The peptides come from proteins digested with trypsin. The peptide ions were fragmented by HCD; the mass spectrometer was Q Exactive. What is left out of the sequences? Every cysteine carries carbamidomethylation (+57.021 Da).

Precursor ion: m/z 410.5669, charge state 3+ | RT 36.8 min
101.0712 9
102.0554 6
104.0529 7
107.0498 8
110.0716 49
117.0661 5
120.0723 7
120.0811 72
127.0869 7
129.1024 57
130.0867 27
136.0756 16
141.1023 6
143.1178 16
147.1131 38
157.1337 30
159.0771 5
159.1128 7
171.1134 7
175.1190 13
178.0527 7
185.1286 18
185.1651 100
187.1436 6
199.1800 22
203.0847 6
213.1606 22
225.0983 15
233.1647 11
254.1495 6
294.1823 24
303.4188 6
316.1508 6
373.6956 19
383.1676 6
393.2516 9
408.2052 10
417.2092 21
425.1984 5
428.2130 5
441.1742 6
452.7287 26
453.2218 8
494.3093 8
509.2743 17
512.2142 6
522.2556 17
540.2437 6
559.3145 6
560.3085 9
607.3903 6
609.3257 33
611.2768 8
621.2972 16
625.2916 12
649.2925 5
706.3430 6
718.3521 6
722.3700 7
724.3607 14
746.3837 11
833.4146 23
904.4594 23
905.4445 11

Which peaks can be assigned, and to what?
147.1131 is y1 +K, 294.1823 is y2 +F, 393.2516 is y3 +V, 609.3257 is y5 +SE, 746.3837 is y6 +H, 373.6956 is y6^2, 833.4146 is y7 +S, 417.2092 is y7^2, 904.4594 is y8 +A, 452.7287 is y8^2, 509.2743 is y9^2 +L, 213.1606 is b2 +VI, 129.1024 is y1-H2O, 130.0867 is y1-NH3, 408.2052 is y7-H2O^2, 185.1651 is a2, 157.1337 is int(LA-CO), 159.0771 is int(AS), 185.1286 is int(LA), 225.0983 is int(SH), 316.1508 is int(SEV), 383.1676 is int(ASHS), 441.1742 is int(SHSE), 102.0554 is E immonium, 110.0716 is H immonium, 120.0811 is F immonium

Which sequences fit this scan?
VILASHSEVFK
Reliability: 99%
Other contenders: n/a

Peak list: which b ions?
b2.

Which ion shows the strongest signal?
At m/z 185.1651: a2, corresponding to the first 2 residues (VI), charge 1+, minus CO.

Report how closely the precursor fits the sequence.
That is an error of -2.2 ppm, since the calculated m/z is 410.5678.